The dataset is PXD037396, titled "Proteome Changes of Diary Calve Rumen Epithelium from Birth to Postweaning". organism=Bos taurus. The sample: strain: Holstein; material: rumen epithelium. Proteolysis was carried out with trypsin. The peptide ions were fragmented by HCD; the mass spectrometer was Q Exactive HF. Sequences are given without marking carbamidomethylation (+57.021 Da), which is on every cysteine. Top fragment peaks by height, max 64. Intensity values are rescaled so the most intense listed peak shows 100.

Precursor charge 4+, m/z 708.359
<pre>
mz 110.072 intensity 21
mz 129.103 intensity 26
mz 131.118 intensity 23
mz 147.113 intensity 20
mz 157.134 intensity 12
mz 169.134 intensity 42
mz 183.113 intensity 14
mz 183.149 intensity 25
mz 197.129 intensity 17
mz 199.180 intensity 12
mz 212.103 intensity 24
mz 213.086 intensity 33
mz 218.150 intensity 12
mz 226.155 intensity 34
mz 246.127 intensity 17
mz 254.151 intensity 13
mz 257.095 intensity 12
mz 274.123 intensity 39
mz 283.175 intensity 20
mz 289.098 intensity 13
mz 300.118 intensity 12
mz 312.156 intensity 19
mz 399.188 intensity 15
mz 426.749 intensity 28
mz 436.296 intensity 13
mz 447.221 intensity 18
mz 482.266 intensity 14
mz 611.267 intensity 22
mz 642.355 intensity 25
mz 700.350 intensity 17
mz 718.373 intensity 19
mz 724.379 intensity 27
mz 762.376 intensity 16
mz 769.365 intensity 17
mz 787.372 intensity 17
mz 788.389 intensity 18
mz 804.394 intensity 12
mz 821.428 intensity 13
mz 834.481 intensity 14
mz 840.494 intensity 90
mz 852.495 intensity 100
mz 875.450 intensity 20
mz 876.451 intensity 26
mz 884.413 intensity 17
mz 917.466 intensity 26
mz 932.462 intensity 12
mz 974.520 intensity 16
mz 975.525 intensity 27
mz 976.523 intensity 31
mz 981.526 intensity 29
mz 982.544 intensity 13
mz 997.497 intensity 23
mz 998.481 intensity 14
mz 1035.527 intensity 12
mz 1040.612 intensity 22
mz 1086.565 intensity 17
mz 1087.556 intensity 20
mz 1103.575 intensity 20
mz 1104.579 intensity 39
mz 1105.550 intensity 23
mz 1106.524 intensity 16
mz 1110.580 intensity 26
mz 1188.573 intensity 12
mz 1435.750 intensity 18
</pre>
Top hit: LCAGCPKPIPVDSPDLEEPLSHSIAK
Match confidence: confident, 99%
PTMs: only the fixed ones; Calculated mass: 2829.4041 Da; Intensity explained: 43%; Protein: Kininogen-1 (KNG1, P01044); Position in protein: 262-287; Measured neutral mass: 2829.407 Da; Order not shown by the fragments: L1-C2, A3-P6, P10-S13, P14-D15, P19-L20, S21-I24
Assignments:
imm(H): 110.072
y1-18: 129.103
y1: 147.113
y2: 218.150
a2: 246.127
b2: 274.123
internal CAG: 289.098
internal DSP: 300.118
internal PVD: 312.156
internal PVDS: 399.188
y8^2: 426.749
internal PKPI: 436.296
y9-18^2: 482.266
internal PVDSPD: 611.267
y6: 642.355
y13^2: 718.373
b7: 787.372
b15^2: 804.394
y8-18: 834.481
y8: 852.495
b8: 884.413
y17^2: 917.466
y9: 981.526
b9: 997.497
y20^2: 1086.565
y10: 1110.580
y13: 1435.750